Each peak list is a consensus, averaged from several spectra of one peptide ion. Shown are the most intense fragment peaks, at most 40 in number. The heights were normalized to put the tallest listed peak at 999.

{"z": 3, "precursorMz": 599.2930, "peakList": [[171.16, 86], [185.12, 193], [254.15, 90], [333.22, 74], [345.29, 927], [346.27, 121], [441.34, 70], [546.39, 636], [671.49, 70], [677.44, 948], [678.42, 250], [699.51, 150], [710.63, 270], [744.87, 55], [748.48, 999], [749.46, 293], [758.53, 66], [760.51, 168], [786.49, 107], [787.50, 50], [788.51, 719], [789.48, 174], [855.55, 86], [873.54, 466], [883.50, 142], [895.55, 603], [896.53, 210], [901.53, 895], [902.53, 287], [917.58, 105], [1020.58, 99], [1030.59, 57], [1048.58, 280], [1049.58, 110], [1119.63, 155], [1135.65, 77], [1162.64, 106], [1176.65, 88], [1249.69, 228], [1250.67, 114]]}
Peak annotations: 345.29 is y3 +PTK; 546.39 is y5 +SN; 677.44 is y6 +M; 748.48 is y7 +A; 895.55 is y8 +F; 1176.65 is y11 +PAI; 710.63 is y13^2 +SR; 788.51 is b8; 901.53 is b9 +I; 1048.58 is b10 +F; 1119.63 is b11 +A; 441.34 is y4-H2O; 744.87 is y14-H2O^2; 185.12 is b2-H2O; 883.50 is b9-H2O; 1030.59 is b10-H2O; 678.42 is y6 13C; 749.46 is y7 13C; 789.48 is b8 13C; 896.53 is y8 13C; 902.53 is b9 13C; 1049.58 is b10 13C
Call: DSSSSRPAIFAMSNPTK, probability 99%
Modifications: none
Chemical formula: C75H122N22O27S
Calculated mass: 1794.8570 Da
Bonds covered: 8 of 16
Residues the ladder does not order: D1-S4, S5-R6, P7-A8, S13-N14, P15-K17

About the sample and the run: Species sampled: Zea mays. Fragmented by HCD. Fragment tolerance: 0.5 m/z.